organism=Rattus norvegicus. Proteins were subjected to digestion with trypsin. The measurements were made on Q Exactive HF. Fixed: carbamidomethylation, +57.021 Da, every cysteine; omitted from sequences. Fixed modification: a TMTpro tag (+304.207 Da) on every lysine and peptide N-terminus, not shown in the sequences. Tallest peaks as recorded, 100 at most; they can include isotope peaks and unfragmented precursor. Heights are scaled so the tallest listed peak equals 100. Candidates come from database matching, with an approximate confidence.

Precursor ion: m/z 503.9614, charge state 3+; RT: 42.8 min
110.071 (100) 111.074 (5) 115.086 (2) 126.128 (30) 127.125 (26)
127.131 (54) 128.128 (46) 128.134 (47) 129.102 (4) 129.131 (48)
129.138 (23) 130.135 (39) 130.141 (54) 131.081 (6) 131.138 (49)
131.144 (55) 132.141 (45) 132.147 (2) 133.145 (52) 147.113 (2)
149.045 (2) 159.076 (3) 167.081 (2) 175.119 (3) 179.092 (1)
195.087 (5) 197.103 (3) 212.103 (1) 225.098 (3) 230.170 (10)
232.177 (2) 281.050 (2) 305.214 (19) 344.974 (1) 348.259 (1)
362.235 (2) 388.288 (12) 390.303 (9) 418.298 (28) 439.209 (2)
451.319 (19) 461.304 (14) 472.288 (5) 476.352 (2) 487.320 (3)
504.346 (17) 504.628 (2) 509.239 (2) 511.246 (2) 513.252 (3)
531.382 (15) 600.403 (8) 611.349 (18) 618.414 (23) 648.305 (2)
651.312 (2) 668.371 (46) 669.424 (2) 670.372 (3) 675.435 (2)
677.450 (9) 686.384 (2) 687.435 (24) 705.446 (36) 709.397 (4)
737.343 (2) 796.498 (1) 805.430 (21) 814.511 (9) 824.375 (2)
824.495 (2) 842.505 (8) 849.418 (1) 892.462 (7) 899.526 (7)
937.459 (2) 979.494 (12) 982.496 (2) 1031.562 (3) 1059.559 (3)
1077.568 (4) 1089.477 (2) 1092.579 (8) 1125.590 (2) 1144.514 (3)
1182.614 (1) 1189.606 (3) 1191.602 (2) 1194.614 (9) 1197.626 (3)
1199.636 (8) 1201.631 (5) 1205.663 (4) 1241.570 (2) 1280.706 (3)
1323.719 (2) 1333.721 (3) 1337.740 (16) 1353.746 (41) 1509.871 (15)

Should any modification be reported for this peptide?
No, nothing to report.

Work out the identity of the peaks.
451.32 y(1) +K; 611.35 y(2) +C; 668.37 y(3) +G; 805.43 y(4) +H; 892.46 y(5) +S; 979.49 y(6) +S; 1092.58 y(7) +I; 418.30 b(1) +I; 531.38 b(2) +I; 618.41 b(3) +S; 705.45 b(4) +S; 842.51 b(5) +H; 899.53 b(6) +G; 1059.56 b(7) +C; 600.40 b(3)-H2O; 687.44 b(4)-H2O; 824.50 b(5)-H2O; 390.30 a(1); 677.45 a(4); 814.51 a(5); 1031.56 a(7); 1509.87 precursor; 195.09 int(HG); 197.10 int(SH-CO); 225.10 int(SH); 110.07 imm. H; 305.21 intact tag; 126.13 reporter ion; 127.13 reporter ion; 127.13 reporter ion; 128.13 reporter ion; 128.13 reporter ion; 129.13 reporter ion; 129.14 reporter ion; 130.14 reporter ion; 130.14 reporter ion; 131.14 reporter ion; 131.14 reporter ion; 132.14 reporter ion; 132.15 reporter ion; 133.15 reporter ion; 111.07 imm. H isotope

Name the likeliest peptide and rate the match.
IISSHGCK
Confidence: 0.99
Other contenders: none

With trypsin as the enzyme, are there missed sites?
No missed cleavages.

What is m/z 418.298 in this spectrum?
The signal at m/z 418.298 corresponds to b(1), namely the first residue (I), charge 1+.